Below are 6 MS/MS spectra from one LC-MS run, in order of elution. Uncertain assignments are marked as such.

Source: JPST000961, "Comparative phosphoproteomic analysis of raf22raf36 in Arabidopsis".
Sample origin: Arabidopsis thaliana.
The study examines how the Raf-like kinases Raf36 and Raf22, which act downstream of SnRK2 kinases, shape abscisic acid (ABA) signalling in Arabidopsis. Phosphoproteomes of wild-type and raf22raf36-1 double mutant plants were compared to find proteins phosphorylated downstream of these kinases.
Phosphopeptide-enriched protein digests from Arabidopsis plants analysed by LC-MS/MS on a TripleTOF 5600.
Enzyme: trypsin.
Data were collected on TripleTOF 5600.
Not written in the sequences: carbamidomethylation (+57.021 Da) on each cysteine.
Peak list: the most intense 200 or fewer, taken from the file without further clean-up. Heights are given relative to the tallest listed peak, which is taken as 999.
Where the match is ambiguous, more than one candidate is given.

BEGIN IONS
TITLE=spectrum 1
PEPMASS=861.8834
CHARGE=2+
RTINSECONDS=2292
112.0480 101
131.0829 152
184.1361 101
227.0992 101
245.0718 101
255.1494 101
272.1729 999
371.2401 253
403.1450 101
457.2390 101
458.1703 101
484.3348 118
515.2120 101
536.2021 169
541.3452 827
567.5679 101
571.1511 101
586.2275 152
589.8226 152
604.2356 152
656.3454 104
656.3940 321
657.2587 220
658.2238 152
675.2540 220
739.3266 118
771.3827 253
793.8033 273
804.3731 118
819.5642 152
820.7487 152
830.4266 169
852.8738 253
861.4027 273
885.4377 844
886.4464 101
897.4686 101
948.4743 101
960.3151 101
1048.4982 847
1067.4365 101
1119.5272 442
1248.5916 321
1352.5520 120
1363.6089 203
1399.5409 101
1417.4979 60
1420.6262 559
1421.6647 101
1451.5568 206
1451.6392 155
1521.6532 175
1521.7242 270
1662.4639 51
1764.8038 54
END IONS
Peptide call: NSTGDEAYNDN[+0.9840]GLVPR 99%
Modifications: deamidation on N11
Backbone bonds with an ion: 11 of 15
Identified fragments: y2-NH3 255.1494; y2 272.1729; y3 371.2401; internal-TGDE 403.1450; y5 541.3452; b7-H2O 657.2587; b7-NH3 658.2238; b7 675.2540; y7 771.3827; parent-H2O++ 852.8738; y8 885.4377; y8 iso1 886.4464; y9 1048.4982; y10 1119.5272; y11 1248.5916; y12 1363.6089; y13 1420.6262; b14 1451.5568; y14 1521.6532

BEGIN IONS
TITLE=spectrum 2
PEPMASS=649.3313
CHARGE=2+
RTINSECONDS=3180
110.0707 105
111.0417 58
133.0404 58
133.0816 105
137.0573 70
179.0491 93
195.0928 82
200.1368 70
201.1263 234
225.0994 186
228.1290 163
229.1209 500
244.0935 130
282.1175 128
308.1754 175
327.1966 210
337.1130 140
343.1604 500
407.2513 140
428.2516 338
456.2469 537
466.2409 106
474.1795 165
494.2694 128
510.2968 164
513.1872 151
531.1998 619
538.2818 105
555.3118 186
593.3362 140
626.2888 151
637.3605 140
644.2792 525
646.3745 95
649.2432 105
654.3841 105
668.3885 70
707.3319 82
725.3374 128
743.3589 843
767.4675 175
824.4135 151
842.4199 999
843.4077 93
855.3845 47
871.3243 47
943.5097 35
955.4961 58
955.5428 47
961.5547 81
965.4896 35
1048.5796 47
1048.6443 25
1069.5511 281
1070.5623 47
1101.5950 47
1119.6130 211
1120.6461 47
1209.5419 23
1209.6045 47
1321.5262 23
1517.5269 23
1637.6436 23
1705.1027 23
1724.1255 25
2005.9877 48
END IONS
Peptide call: VENIVVIGHSAC 99%
Modifications: only the fixed ones
Backbone bonds with an ion: 10 of 11
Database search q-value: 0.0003
Identified fragments: imm. H 110.0707; y1 179.0491; a2 201.1263; internal-HS 225.0994; b2 229.1209; internal-EN 244.0935; y3 337.1130; b3 343.1604; a4 428.2516; b4 456.2469; y4 474.1795; y5-H2O 513.1872; y5 531.1998; b5-NH3 538.2818; b5 555.3118; b6-NH3 637.3605; y6 644.2792; b6 654.3841; y7-H2O 725.3374; y7 743.3589; b7 767.4675; y8-H2O 824.4135; y8 842.4199; y9 955.4961; b9 961.5547; b10 1048.5796; y10 1069.5511; y10 iso1 1070.5623; b11-H2O 1101.5950; b11 1119.6130

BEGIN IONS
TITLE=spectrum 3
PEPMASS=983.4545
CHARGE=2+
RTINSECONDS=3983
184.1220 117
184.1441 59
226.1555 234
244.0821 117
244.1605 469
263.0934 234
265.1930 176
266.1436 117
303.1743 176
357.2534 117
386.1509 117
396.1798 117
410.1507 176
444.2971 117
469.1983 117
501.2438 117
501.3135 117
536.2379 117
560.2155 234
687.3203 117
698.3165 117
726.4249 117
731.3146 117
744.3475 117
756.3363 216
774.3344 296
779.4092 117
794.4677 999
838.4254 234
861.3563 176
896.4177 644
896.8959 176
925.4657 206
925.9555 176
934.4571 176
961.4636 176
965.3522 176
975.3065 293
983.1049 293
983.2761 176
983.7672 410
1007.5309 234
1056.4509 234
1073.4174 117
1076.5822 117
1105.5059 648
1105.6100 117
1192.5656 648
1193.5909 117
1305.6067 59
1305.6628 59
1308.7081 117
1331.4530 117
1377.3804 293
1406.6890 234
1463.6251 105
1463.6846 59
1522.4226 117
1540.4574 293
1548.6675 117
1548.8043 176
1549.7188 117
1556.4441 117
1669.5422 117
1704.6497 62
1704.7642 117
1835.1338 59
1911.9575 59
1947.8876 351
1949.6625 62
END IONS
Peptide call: SSPQCTLSGSS[+79.9663]PPVGSLPK 70% or SSPQCTLSGS[+79.9663]SPPVGSLPK 5% or SSPQCTLS[+79.9663]GSSPPVGSLPK 5%
Too few site-determining ions to place the modification firmly.
Identified fragments (best match): y2-H2O 226.1555; y2 244.1605; y3 357.2534; internal-PQC 386.1509; b5 560.2155; b7-H2O 756.3363; b7 774.3344; y8 794.4677; y17++ 896.4177; parent-H3PO4++ 934.4571; y9 961.4636; y11-H3PO4 1007.5309; y11 1105.5059; y12 1192.5656; y13 1305.6628; y14-H3PO4 1308.7081; y14 1406.6890; y15-NH3 1549.7188

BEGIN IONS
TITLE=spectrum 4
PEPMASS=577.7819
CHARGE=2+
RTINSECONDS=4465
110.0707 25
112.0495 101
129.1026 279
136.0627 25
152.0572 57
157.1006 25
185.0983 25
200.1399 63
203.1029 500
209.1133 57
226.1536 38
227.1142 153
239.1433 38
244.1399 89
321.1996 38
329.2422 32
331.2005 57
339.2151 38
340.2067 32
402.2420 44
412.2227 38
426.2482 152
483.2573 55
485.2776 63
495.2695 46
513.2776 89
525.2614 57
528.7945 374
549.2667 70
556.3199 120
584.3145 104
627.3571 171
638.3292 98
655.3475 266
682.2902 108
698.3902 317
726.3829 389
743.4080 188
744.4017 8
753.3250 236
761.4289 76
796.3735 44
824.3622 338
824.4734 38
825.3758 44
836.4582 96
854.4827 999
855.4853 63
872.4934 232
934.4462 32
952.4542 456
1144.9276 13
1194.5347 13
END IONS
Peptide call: SRLS[+79.9663]SAAAKPS 75% or SRLSS[+79.9663]AAAKPS 25%
Too few site-determining ions to place the modification firmly.
Identified fragments (best match): internal-AK 200.1399; y2 203.1029; internal-KP 226.1536; b2-NH3 227.1142; b2 244.1399; y3 331.2005; b3-H2O 339.2151; y4 402.2420; b4-H3PO4 426.2482; y10-H3PO4++ 485.2776; b5-H3PO4 513.2776; b10++ 525.2614; parent-H3PO4++ 528.7945; b6-H3PO4 584.3145; b7-H3PO4 655.3475; b6 682.2902; b8-H3PO4 726.3829; b7 753.3250; a8 796.3735; b8 824.3622; b9-H3PO4 854.4827; b9-H3PO4 iso1 855.4853; b9-H2O 934.4462; b9 952.4542

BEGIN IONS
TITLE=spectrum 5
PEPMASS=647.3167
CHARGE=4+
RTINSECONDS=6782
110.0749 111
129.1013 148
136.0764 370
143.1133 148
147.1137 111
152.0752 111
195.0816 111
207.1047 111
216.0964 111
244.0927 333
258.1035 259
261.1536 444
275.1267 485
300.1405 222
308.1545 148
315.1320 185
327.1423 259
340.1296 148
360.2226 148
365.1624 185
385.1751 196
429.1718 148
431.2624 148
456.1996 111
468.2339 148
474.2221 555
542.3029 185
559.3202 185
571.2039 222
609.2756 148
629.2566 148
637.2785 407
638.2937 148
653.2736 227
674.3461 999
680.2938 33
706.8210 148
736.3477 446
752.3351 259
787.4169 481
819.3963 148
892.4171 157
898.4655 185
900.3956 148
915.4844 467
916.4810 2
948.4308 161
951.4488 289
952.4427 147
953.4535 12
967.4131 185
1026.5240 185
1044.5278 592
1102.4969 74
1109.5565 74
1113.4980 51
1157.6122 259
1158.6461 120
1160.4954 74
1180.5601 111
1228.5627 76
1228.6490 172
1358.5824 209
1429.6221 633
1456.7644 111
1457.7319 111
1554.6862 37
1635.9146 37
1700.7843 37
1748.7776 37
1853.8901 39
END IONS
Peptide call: none found

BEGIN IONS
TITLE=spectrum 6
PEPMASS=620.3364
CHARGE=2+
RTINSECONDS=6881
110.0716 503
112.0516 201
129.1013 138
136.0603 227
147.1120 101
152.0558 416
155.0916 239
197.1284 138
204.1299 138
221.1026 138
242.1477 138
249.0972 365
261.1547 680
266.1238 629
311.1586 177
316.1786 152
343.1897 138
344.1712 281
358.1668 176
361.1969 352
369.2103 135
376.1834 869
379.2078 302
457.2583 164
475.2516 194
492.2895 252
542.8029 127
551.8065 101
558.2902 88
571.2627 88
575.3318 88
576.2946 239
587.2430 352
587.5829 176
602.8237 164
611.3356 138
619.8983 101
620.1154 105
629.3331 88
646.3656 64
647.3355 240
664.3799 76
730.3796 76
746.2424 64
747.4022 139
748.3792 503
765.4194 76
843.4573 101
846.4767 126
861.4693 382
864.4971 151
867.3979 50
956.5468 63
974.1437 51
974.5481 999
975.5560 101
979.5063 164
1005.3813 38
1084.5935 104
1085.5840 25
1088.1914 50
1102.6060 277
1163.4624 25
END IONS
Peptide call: HQLITATVN[+0.9840]GGK 99%
Modifications: deamidation on N9
Backbone bonds with an ion: 11 of 11
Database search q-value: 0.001
Identified fragments: imm. H 110.0716; y1-H2O 129.1013; y1 147.1120; y2 204.1299; internal-QL 242.1477; b2-NH3 249.0972; y3 261.1547; b2 266.1238; b3-H2O 361.1969; y4 376.1834; b3 379.2078; y5 475.2516; b4 492.2895; y11-H2O++ 542.8029; y11++ 551.8065; y6-H2O 558.2902; b5-H2O 575.3318; y6 576.2946; parent-H2O++ 611.3356; y7-H2O 629.3331; b6-H2O 646.3656; y7 647.3355; b6 664.3799; y8-H2O 730.3796; b7-H2O 747.4022; y8 748.3792; b7 765.4194; y9-H2O 843.4573; b8-H2O 846.4767; y9 861.4693; b8 864.4971; y10-H2O 956.5468; y10 974.5481; y10 iso1 975.5560; b9 979.5063; y11-H2O 1084.5935; y11 1102.6060